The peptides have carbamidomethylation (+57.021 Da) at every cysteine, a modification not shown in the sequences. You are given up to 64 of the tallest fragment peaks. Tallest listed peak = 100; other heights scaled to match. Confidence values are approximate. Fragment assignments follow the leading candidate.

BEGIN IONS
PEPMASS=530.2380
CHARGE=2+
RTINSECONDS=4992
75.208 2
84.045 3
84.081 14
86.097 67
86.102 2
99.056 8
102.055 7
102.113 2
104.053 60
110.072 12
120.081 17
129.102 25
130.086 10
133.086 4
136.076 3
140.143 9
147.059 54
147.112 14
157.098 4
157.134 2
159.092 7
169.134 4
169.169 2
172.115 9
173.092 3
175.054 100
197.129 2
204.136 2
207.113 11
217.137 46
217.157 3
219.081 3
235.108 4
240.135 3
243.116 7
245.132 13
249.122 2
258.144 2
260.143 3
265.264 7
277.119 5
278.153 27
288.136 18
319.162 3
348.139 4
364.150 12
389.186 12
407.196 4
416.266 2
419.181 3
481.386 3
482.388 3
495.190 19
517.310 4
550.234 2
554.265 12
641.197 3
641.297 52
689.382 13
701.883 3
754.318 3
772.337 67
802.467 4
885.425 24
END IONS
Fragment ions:
84.045  imm. E-18
84.081  imm. K-17
86.097  imm. L/I
102.055  imm. E
104.053  imm. M
120.081  imm. F
129.102  y1-18
130.086  y1-17
147.059  a1
147.112  y1
175.054  b1
207.113  int. SF-28
217.137  int. IM-28
219.081  int. MS
235.108  int. SF
245.132  int. IM
249.122  int. FE-28
260.143  a2
277.119  int. FE
278.153  y2
288.136  b2
364.150  int. SFE
389.186  y3-18
407.196  y3
419.181  b3
495.190  int. MSFE
554.265  y4
641.297  y5
772.337  y6
885.425  y7
Interpretation: [Carbamyl]-MIMSFEMK (firm)
Modifications: carbamylation on the N-terminus | Elemental formula: C45H74N10O13S3 | Intensity explained: 83% | From protein: U2 snRNP-associated SURP motif-containing protein (U2SURP, O15042) | Protein positions: 342-349

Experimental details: Organism of origin: Homo sapiens. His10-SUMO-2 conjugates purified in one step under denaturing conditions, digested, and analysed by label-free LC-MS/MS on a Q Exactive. Sample details: strain: U2OS; treatment: hydroxyurea; time: 24 h; extract: His10-SUMO-2 conjugate purification (denaturing). Digestion of the proteins employed trypsin. Which fragmentation method? HCD.